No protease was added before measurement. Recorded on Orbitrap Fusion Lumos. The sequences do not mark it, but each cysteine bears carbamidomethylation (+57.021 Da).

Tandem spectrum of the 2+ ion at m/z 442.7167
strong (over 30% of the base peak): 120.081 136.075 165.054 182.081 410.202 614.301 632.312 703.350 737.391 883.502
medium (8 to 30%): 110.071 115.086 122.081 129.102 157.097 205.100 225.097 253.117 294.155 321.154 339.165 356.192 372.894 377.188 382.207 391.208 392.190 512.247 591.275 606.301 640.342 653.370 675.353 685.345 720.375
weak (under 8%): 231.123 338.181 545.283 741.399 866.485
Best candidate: VGHPPGSAY [0.99]
Modified residues: none | Molecular formula: C40H57N11O12 | Calculated mass: 883.4188 Da | Bond coverage: 6 of 8 | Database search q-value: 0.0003 | From protein: Guanine nucleotide exchange protein SMCR8 (SMCR8, Q8TEV9) | Position in protein: 104-112 | Order taken from the database: V1-G2, P5-G6
Assignments: 182.081: y1+, 253.117: y2+, 591.275: y6+, 157.097: b2+, 294.155: b3+, 391.208: b4+, 545.283: b6+, 632.312: b7+, 703.350: b8+, 614.301: b7-H2O+, 685.345: b8-H2O+, 129.102: a2+, 675.353: a8+, 339.165: internal PPGS, 410.202: internal PPGSA, 110.071: imm H, 136.075: imm Y